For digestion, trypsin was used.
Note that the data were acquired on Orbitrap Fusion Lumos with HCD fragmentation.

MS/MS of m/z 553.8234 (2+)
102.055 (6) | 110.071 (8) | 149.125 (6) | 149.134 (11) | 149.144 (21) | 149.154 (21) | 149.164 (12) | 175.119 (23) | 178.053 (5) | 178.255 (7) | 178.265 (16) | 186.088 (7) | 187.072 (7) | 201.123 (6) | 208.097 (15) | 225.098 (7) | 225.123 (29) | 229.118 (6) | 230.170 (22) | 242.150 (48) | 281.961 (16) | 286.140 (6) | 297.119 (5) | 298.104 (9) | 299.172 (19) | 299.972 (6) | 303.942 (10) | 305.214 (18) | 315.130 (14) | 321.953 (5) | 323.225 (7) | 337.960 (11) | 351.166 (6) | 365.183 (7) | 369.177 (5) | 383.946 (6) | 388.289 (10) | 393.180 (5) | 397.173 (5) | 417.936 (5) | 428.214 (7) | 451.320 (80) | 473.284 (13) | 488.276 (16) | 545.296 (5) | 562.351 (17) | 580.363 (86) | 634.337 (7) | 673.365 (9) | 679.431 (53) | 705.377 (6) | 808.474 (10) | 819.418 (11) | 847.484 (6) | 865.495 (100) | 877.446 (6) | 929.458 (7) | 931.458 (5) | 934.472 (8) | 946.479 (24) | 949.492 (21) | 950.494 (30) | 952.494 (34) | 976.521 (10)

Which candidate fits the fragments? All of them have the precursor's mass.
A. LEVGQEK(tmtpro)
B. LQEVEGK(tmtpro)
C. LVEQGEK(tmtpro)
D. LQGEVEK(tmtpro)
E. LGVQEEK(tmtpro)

Option D: LQGEVEK(tmtpro).

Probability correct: 0.98
Identified fragments: 451.32 -> y1, 580.36 -> y2, 679.43 -> y3, 808.47 -> y4, 865.50 -> y5, 242.15 -> b2, 299.17 -> b3, 428.21 -> b4, 562.35 -> y2-H2O, 847.48 -> y5-H2O, 976.52 -> y6-NH3, 488.28 -> y6-H2O 2+, 225.12 -> b2-NH3, 186.09 -> int. QG, 187.07 -> int. GE, 201.12 -> int. EV-CO, 229.12 -> int. EV, 286.14 -> int. GEV, 297.12 -> int. QGE-H2O, 315.13 -> int. QGE, 102.06 -> immonium E, 305.21 -> whole tag